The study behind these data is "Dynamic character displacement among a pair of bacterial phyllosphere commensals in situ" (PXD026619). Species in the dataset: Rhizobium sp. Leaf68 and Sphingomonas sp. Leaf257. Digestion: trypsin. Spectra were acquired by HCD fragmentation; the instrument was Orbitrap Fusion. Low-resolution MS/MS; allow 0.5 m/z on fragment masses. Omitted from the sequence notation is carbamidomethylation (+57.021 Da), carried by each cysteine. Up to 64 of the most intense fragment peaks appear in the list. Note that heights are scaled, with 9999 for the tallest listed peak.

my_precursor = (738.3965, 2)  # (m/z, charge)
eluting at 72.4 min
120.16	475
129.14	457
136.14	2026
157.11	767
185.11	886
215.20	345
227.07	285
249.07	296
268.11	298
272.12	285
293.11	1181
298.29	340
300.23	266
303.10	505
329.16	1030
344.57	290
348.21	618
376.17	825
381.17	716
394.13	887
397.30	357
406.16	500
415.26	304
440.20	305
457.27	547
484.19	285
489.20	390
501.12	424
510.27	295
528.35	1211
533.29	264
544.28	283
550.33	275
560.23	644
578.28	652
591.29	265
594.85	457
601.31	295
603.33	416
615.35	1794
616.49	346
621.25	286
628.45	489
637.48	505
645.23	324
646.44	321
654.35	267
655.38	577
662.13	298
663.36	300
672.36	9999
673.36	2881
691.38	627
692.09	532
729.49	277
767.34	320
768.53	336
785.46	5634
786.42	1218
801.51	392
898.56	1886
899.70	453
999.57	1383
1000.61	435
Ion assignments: y2 +PR 272.12 | y3 +G 329.16 | y4 +Q 457.27 | y5 +A 528.35 | y6 +S 615.35 | y7 +G 672.36 | y8 +L 785.46 | y9 +L 898.56 | y10 +T 999.57 | b2 +AL 185.11 | b3 +Y 348.21 | b5 +ET 578.28 | b6 +L 691.38 | y4-17 440.20 | y5-18 510.27 | y7-18 654.35 | y7-17 655.38 | y8-18 767.34 | b5-18 560.23 | a5 550.33 | a6 663.36 | Imm-Y 136.14 | y6 13C 616.49 | y9 13C 899.70 | y10 13C 1000.61
Sequence: ALYETLLGSAQGPR - near certain, 99%
Chemical formula: C65H106N18O21
Theoretical neutral mass: 1474.7780 Da
Share of listed intensity explained: 62%
Cleavages seen: 11 of 13
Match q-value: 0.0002
Precursor neutral mass: 1474.778 Da
Order not shown by the fragments: A1-L2, P13-R14